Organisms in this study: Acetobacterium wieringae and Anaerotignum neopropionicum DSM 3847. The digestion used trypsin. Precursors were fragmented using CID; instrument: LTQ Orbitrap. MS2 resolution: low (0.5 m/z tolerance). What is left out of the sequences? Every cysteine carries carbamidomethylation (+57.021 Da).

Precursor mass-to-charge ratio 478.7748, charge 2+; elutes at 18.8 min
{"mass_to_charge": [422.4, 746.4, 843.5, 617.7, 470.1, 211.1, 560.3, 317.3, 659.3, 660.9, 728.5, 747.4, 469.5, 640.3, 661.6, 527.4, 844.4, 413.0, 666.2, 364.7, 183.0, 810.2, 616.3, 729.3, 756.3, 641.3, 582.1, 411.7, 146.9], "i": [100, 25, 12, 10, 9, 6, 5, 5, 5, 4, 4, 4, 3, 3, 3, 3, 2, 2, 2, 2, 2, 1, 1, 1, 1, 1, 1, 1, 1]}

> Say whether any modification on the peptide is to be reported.
No, nothing to report.

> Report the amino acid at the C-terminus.
K = lysine.

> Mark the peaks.
317.3 y3 +AVK, 560.3 y5 +QD, 659.3 y6 +V, 746.4 y7 +S, 843.5 y8 +P, 422.4 y8++, 211.1 b2 +IP, 640.3 b6, 728.5 y7-H2O, 747.4 y7 isotope, 844.4 y8 isotope

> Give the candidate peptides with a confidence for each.
* IPSVQDAVK [99%]

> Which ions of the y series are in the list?
y3, y5, y6, y7 and y8.

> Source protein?
Chaperone protein DnaK (dnaK, A0A5D0WN69, Acetobacterium wieringae), residues 319 to 327.

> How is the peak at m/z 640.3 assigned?
At m/z 640.3: b6, corresponding to the first 6 residues (IPSVQD), charge 1+.

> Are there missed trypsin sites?
Zero.